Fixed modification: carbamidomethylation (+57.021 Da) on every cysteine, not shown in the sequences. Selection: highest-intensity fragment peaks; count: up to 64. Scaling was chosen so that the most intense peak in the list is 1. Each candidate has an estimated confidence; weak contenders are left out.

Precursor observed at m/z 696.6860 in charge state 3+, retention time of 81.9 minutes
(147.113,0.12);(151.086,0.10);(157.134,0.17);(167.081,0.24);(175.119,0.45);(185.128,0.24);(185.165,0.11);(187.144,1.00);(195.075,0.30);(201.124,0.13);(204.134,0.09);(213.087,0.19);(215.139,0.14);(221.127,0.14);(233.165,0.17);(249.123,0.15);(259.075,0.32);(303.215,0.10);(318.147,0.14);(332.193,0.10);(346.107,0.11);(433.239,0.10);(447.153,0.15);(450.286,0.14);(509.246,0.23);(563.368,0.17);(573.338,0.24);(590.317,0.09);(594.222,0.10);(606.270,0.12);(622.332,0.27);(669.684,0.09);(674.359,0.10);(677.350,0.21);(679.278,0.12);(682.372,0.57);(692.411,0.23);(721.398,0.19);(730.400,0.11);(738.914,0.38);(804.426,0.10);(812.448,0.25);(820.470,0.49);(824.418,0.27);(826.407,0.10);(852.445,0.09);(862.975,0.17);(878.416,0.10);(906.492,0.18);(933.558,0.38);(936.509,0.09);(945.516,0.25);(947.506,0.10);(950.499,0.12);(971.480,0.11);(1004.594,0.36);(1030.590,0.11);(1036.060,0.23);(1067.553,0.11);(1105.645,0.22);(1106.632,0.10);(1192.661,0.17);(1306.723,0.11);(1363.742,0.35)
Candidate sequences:
#1 [Acetyl]-M[Oxidation]SSTFIGNSTAIQELFKR | 0.85
Modifications: acetylation on the N-terminus and oxidation on M1
Formula: C91H146N24O30S
Calculated monoisotopic mass: 2087.0357 Da
Share of listed intensity explained: 50%
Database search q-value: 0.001
Labelled peaks:
157.134	int AI-CO
175.119	y1
185.128	int AI
213.087	b2-CH4SO
221.127	int TF-CO
249.123	int TF
259.075	b2-H2O
303.215	y2
346.107	b3-H2O
447.153	b4-H2O
450.286	y3
563.368	y4
594.222	b5-H2O
682.372	y12 2+
692.411	y5
730.400	y13-NH3 2+
738.914	y13 2+
812.448	y14 2+
820.470	y6
862.975	y15 2+
906.492	y16 2+
933.558	y7
1004.594	y8
1105.645	y9
1192.661	y10
1306.723	y11
1363.742	y12

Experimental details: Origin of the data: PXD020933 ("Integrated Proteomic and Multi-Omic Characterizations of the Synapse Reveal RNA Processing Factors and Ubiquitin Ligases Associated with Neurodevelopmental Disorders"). The study covers Homo sapiens and Mus musculus. PSD fractionation (sucrose/Triton/deoxycholate) or antibody immunoprecipitation from cortex lysate; SDS-PAGE, gel slices trypsin-digested, peptides extracted, stage-tip desalting; nanoLC (EASY-nLC1200) on Q Exactive Plus Orbitrap. Recorded for this sample: strain: hiPSC-derived induced neurons; material: induced neurons; time: 3 weeks; extract: postsynaptic density fraction. Enzyme used for proteolysis: trypsin. The experiment used HCD for fragmentation.